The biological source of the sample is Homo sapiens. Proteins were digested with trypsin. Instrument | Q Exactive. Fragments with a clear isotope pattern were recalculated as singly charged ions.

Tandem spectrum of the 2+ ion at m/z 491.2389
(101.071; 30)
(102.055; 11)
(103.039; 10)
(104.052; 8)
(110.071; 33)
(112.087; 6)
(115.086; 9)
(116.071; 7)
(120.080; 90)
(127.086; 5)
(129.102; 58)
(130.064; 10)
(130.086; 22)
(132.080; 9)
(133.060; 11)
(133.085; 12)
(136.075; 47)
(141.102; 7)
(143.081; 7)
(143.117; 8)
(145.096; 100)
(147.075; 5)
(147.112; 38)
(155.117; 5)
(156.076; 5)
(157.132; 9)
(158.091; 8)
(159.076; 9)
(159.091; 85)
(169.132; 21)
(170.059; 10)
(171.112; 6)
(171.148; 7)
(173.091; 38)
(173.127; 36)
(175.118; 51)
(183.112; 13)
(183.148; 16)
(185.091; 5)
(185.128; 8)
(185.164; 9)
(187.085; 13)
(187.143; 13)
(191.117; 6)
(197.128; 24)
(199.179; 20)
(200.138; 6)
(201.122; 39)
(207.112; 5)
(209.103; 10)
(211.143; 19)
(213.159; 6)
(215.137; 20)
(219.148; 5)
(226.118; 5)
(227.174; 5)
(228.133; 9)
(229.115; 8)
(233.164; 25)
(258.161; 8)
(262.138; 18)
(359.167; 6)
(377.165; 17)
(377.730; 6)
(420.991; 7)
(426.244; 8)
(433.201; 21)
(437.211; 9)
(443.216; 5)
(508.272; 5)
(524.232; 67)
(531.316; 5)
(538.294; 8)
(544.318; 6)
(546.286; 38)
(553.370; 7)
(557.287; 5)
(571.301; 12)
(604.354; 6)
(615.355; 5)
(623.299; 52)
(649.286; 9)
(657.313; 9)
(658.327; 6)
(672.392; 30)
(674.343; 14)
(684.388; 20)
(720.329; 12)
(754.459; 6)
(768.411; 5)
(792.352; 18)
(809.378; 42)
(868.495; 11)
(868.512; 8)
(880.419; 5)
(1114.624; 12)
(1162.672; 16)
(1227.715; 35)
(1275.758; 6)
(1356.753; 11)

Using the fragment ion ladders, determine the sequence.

With m/z 491.2389 and charge 2+, the precursor has a neutral mass of 980.463 Da.

y fragments, read from the C-terminus, starting with one water and one proton (19.018):
y1 147.112: +128.094 = K
y2 262.138: +115.026 = D
y3 377.165: +115.027 = D
y4 524.232: +147.067 = F
y5 623.299: +99.067 = V
y6 809.378: +186.079 = W
y7 880.419: +71.041 = A
Delta mass, final y ion to intact peptide (MH+): 101.05 = T

b ions in order from the N-terminus, measured from a proton (1.007):
b2 173.091: +172.084 = a gap (could be A + T, in either order)
b3 359.167: +186.076 = W
b 720.329: +361.162 = an unresolved gap
Delta (MH+ - H2O - last b): 243.13 = a gap (could be D + K, or R + S, in either order)

Peptide match TAWVFDDK; calc. mass 980.460 Da.

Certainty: high
Fragment matches: [(120.080, "F immonium"), (129.102, "y1-H2O"), (130.086, "y1-NH3"), (145.096, "a2"), (147.112, "y1"), (159.091, "W immonium"), (173.091, "b2"), (262.138, "y2"), (359.167, "b3"), (377.165, "y3"), (524.232, "y4"), (623.299, "y5"), (720.329, "b6"), (792.352, "y6-NH3"), (809.378, "y6"), (880.419, "y7")]